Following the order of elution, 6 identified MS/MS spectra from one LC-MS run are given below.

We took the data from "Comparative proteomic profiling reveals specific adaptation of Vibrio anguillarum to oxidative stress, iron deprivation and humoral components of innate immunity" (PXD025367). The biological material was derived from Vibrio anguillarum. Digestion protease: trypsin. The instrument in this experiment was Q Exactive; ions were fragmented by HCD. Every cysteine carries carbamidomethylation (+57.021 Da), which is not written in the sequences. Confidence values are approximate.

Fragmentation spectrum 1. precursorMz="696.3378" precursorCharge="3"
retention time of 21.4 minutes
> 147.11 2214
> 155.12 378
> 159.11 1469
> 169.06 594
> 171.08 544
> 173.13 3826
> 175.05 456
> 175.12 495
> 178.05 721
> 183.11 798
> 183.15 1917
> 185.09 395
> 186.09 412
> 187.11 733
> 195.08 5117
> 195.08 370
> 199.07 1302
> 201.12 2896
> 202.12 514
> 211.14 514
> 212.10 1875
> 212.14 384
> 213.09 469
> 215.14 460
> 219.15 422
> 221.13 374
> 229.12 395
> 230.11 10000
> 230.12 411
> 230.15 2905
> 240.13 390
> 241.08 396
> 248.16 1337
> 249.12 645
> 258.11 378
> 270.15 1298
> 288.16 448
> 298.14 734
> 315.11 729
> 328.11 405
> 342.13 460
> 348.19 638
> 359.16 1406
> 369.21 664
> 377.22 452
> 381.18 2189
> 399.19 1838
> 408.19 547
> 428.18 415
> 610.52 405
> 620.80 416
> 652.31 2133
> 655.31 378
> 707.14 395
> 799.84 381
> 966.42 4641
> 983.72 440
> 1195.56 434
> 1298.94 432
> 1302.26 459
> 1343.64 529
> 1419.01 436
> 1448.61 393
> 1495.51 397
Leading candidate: TQESVTVFTKPGCPFCTK, strong
Formula: C91H143N23O29S2 | Cleavages seen: 8 of 17 | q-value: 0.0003
Peak labels: 147.11 -> y1, 159.11 -> int SV-CO, 173.13 -> int VT-CO, 183.11 -> int VT-H2O, 187.11 -> int SV, 201.12 -> int VT, 202.12 -> a2, 212.10 -> b2-H2O, 213.09 -> b2-NH3, 221.13 -> int FT-CO, 230.11 -> b2, 230.15 -> y2-H2O, 248.16 -> y2, 249.12 -> int FT, 258.11 -> int QE, 270.15 -> int SVT-H2O, 288.16 -> int SVT, 315.11 -> int PGC, 342.13 -> b3-NH3, 348.19 -> int TVF, 359.16 -> b3, 377.22 -> int FTK, 408.19 -> y3, 428.18 -> b4-H2O, 652.31 -> y5, 966.42 -> y8, 1195.56 -> y10

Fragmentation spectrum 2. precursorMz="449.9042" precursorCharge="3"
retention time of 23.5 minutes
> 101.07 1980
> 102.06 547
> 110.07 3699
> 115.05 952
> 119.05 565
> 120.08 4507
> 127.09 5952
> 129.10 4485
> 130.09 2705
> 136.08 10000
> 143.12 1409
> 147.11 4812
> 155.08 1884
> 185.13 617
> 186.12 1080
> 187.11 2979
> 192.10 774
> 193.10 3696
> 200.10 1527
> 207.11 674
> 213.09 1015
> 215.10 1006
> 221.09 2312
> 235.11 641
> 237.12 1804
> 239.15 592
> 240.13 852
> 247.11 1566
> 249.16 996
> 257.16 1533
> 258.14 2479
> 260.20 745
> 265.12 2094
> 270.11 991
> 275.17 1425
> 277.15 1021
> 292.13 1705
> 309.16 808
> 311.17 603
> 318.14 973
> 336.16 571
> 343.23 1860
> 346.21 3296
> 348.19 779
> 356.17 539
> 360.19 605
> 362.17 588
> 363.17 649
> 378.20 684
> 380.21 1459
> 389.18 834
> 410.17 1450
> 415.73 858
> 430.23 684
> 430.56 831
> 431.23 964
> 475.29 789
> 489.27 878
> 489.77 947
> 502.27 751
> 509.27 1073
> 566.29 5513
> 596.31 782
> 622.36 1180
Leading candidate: YTYLAAVGYAQK, very strong
Formula: C64H94N14O18 | Cleavages seen: 6 of 11 | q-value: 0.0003
Peak labels: 101.07 -> imm. Q, 129.10 -> y1-H2O, 130.09 -> y1-NH3, 136.08 -> imm. Y, 147.11 -> y1, 237.12 -> a2, 247.11 -> b2-H2O, 257.16 -> y2-H2O, 258.14 -> y2-NH3, 265.12 -> b2, 275.17 -> y2, 292.13 -> int GYA, 346.21 -> y3, 348.19 -> int YLA, 360.19 -> y7-NH3^2, 363.17 -> int YAQ, 378.20 -> int TYL, 410.17 -> b3-H2O, 509.27 -> y4, 566.29 -> y5

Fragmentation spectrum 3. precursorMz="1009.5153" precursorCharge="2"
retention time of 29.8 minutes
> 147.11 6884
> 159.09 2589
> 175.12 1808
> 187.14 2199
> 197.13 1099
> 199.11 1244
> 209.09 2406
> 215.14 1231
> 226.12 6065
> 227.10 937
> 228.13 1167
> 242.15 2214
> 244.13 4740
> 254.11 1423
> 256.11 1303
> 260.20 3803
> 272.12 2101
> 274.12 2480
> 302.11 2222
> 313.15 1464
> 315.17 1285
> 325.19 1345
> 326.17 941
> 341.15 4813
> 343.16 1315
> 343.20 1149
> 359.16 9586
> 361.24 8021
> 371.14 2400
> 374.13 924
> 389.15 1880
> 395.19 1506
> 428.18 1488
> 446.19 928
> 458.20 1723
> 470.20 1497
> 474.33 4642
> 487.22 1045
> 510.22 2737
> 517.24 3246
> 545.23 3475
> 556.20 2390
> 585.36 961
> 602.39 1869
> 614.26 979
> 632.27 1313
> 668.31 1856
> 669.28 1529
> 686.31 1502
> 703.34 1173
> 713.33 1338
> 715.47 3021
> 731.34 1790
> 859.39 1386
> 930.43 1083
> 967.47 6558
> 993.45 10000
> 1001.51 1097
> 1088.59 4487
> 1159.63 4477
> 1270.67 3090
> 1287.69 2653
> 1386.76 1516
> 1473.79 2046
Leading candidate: DKDWSVQAGSNDLQITLK, very strong
Formula: C87H140N24O31 | Cleavages seen: 13 of 17 | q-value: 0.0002
Peak labels: 147.11 -> y1, 159.09 -> imm. W, 187.14 -> int IT-CO, 197.13 -> int IT-H2O, 215.14 -> int IT, 226.12 -> b2-H2O, 227.10 -> b2-NH3, 228.13 -> int VQ, 242.15 -> int LQ, 244.13 -> b2, 256.11 -> int WS-H2O, 260.20 -> y2, 274.12 -> int WS, 302.11 -> int DW, 315.17 -> int SVQ, 325.19 -> int QIT-H2O, 341.15 -> b3-H2O, 343.16 -> int NDL, 343.20 -> int QIT, 359.16 -> b3, 361.24 -> y3, 371.14 -> int DWS-H2O, 374.13 -> int GSND, 389.15 -> int DWS, 474.33 -> y4, 517.24 -> a4, 545.23 -> b4, 585.36 -> y5-NH3, 602.39 -> y5, 614.26 -> b5-H2O, 632.27 -> b5, 703.34 -> a6, 713.33 -> b6-H2O, 715.47 -> y6, 731.34 -> b6, 859.39 -> b7, 930.43 -> b8, 1088.59 -> y10, 1159.63 -> y11, 1270.67 -> y12-NH3, 1287.69 -> y12, 1386.76 -> y13, 1473.79 -> y14

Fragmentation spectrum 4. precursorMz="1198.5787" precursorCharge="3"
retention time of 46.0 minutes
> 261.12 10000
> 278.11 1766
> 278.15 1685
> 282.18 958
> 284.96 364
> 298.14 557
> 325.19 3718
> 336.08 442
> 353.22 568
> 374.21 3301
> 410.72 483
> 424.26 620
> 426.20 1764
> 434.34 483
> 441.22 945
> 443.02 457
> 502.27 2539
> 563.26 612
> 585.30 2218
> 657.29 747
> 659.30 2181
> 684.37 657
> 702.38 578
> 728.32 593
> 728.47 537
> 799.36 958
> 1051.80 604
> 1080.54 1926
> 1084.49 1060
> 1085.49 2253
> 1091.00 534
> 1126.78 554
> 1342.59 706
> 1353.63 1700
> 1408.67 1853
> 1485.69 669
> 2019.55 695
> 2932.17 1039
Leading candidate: YNMLHPEAQPQVPYIQTVMGSEPAIAATDYMK, strong
Formula: C160H245N39O49S3 | Cleavages seen: 11 of 31 | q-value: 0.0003
Peak labels: 261.12 -> y2-NH3, 278.11 -> b2, 278.15 -> y2, 282.18 -> int PAI, 298.14 -> int PEA, 325.19 -> int PQV, 353.22 -> int PAIA, 374.21 -> int PYI, 424.26 -> int PAIAA, 426.20 -> int PEAQ, 441.22 -> y3, 502.27 -> int PYIQ, 585.30 -> int PQVPY, 657.29 -> y5, 659.30 -> b5, 702.38 -> int PYIQTV, 728.32 -> y6, 799.36 -> y7, 1080.54 -> y10, 1084.49 -> b9, 1353.63 -> y13, 1408.67 -> b12

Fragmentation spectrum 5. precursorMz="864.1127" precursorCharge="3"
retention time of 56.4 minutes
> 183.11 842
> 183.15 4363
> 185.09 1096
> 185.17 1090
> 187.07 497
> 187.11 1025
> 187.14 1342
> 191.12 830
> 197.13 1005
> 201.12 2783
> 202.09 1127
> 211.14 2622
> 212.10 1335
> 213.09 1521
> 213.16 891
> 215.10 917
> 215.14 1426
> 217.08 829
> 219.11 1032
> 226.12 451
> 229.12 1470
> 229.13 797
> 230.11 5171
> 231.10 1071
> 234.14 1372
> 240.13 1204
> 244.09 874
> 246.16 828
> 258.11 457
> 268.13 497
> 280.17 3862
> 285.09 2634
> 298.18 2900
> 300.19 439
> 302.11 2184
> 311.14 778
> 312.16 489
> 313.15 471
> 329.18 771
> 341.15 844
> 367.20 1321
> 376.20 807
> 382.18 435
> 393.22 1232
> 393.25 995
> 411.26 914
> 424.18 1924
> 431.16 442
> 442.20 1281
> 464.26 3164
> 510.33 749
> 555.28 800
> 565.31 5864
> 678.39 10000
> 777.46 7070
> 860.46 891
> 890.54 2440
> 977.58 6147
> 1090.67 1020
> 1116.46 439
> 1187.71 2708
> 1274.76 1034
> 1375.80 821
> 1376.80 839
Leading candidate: WDENGEQKEVTSPLSLVITAFAR, very strong
Formula: C115H180N30O38 | Cleavages seen: 15 of 22 | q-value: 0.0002
Peak labels: 183.11 -> int VT-H2O, 183.15 -> int PL-CO, 185.09 -> int SP, 185.17 -> int LV-CO, 187.07 -> int GE, 187.14 -> int IT-CO, 191.12 -> int AF-CO, 197.13 -> int IT-H2O, 201.12 -> int VT, 211.14 -> int PL, 213.16 -> int LV, 215.14 -> int IT, 219.11 -> int AF, 229.12 -> int EV, 229.13 -> y2-NH3, 230.11 -> int EQ-CO, 244.09 -> int EN, 246.16 -> y2, 258.11 -> int EQ, 280.17 -> int SPL-H2O, 298.18 -> int SPL, 300.19 -> int SLV, 302.11 -> b2, 376.20 -> y3-NH3, 393.22 -> y3, 411.26 -> int PLSL, 431.16 -> b3, 464.26 -> y4, 510.33 -> int PLSLV, 565.31 -> y5, 678.39 -> y6, 777.46 -> y7, 890.54 -> y8, 977.58 -> y9, 1090.67 -> y10, 1116.46 -> b9, 1187.71 -> y11, 1274.76 -> y12, 1375.80 -> y13, 1376.80 -> y13+i

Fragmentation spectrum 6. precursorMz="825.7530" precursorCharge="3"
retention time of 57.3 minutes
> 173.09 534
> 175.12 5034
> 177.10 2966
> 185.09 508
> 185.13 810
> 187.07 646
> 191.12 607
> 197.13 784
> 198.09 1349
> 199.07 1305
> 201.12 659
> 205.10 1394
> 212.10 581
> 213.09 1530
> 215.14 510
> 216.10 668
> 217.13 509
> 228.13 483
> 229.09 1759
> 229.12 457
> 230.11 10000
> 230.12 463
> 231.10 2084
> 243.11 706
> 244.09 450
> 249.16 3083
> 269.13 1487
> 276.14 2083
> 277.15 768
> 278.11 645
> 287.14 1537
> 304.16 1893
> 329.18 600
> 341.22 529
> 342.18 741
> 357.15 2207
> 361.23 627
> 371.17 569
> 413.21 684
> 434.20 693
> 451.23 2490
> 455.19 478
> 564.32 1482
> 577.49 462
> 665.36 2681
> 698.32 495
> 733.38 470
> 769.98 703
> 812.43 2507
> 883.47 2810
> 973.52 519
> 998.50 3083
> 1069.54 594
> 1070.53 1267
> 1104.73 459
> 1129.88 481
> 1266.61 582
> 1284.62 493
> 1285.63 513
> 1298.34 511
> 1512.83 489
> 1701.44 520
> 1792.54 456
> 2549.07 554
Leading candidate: LYNNQVLAGFAGGTADAFTLFER, very strong
Formula: C113H167N29O34 | Cleavages seen: 12 of 22 | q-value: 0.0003
Peak labels: 175.12 -> y1, 198.09 -> int GGT-H2O, 212.10 -> int GTA-H2O, 216.10 -> int GGT, 230.11 -> int GTA, 249.16 -> a2, 276.14 -> int AGF, 277.15 -> b2, 287.14 -> y2-NH3, 304.16 -> y2, 341.22 -> int QVL, 342.18 -> int NQV, 357.15 -> int NNQ, 434.20 -> y3-NH3, 451.23 -> y3, 564.32 -> y4, 665.36 -> y5, 812.43 -> y6, 883.47 -> y7, 973.52 -> b9, 998.50 -> y8, 1069.54 -> y9, 1266.61 -> y12-H2O, 1284.62 -> y12, 1285.63 -> y12+i